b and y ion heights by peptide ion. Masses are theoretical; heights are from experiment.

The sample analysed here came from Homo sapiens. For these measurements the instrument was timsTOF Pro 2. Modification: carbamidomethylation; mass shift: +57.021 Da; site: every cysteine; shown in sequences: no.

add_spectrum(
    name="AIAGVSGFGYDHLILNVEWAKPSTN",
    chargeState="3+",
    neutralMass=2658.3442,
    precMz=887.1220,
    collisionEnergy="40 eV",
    peakList={256.166: (38, "b_3"), 313.187: (64, "b_4"), 412.255: (40, "b_5"), 418.193: (54, "y_4"), 499.287: (22, "b_6"), 516.261: (30, "y_9++"), 546.288: (69, "y_5"), 556.309: (48, "b_7"), 588.278: (38, "b_12++"), 617.325: (33, "y_6"), 644.820: (28, "b_13++"), 701.362: (56, "b_14++"), 703.377: (21, "b_8"), 803.405: (91, "y_7"), 814.925: (41, "b_16++"), 923.462: (23, "b_10"), 928.981: (10, "b_18++"), 932.447: (12, "y_8"), 978.994: (41, "y_17++"), 1031.516: (72, "y_9"), 1038.489: (52, "b_11"), 1052.529: (97, "y_18++"), 1057.539: (40, "b_20++"), 1081.039: (43, "y_19++"), 1121.586: (10, "b_21++"), 1124.555: (48, "y_20++"), 1145.559: (49, "y_10"), 1174.089: (22, "y_21++"), 1175.548: (25, "b_12"), 1202.600: (26, "y_22++"), 1238.119: (100, "y_23++"), 1258.643: (56, "y_11"), 1288.632: (11, "b_13"), 1371.727: (40, "y_12"), 1401.716: (20, "b_14"), 1484.811: (23, "y_13")}
)

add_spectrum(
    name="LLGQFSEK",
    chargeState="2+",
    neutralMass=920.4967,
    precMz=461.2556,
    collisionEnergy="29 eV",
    peakList={276.155: (47, "y_2"), 363.187: (68, "y_3"), 412.255: (44, "b_4"), 510.256: (100, "y_4"), 695.336: (79, "y_6"), 808.420: (85, "y_7")}
)

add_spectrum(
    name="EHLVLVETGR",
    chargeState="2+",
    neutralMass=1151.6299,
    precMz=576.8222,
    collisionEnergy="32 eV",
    peakList={267.109: (54, "b_2"), 333.188: (63, "y_3"), 380.193: (100, "b_3"), 462.231: (32, "y_4"), 479.261: (9, "b_4"), 561.299: (43, "y_5"), 592.345: (23, "b_5"), 674.383: (33, "y_6"), 773.452: (61, "y_7"), 820.456: (9, "b_7"), 886.536: (60, "y_8")}
)

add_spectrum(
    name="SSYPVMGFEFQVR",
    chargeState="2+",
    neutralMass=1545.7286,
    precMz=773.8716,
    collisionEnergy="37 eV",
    peakList={338.135: (64, "b_3"), 402.246: (13, "y_3"), 435.187: (57, "b_4"), 534.256: (100, "b_5"), 549.314: (98, "y_4"), 665.296: (53, "b_6"), 678.357: (88, "y_5"), 722.318: (45, "b_7"), 825.425: (79, "y_6"), 882.447: (53, "y_7"), 1013.487: (94, "y_8"), 1112.556: (61, "y_9"), 1209.609: (42, "y_10"), 1273.556: (70, "b_11"), 1372.672: (27, "y_11")}
)

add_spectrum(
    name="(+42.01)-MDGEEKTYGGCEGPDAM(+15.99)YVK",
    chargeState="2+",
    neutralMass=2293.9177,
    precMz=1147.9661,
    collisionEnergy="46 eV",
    peakList={409.245: (41, "y_3"), 556.280: (80, "y_4"), 627.317: (48, "y_5"), 833.335: (100, "b_7"), 1242.513: (23, "y_11")}
)

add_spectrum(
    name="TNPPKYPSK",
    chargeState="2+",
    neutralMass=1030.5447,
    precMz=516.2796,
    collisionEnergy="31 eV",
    peakList={234.145: (65, "y_2"), 331.198: (36, "y_3"), 494.261: (76, "y_4"), 538.298: (44, "b_5"), 622.356: (14, "y_5"), 701.362: (94, "b_6"), 719.409: (100, "y_6"), 816.461: (96, "y_7")}
)

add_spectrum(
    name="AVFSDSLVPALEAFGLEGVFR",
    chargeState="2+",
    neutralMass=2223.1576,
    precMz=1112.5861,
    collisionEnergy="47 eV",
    peakList={318.181: (31, "b_3"), 322.187: (15, "y_2"), 405.213: (6, "b_4"), 478.277: (41, "y_4"), 520.240: (28, "b_5"), 607.272: (48, "b_6"), 607.320: (17, "y_5"), 720.356: (100, "b_7"), 720.404: (6, "y_6"), 777.425: (15, "y_7"), 819.425: (96, "b_8"), 924.494: (17, "y_8"), 995.531: (11, "y_9"), 1124.573: (6, "y_10"), 1229.641: (6, "b_12"), 1237.658: (28, "y_11"), 1300.678: (22, "b_13"), 1308.695: (5, "y_12"), 1405.747: (90, "y_13"), 1447.747: (10, "b_14"), 1504.768: (32, "b_15"), 1504.816: (23, "y_14"), 1617.852: (14, "b_16"), 1617.900: (25, "y_15")}
)

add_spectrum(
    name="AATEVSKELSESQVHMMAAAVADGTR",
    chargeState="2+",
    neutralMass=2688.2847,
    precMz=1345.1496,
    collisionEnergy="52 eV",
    peakList={333.188: (100, "y_3"), 472.240: (80, "b_5"), 519.252: (96, "y_5"), 618.321: (88, "y_6"), 1544.731: (44, "y_15")}
)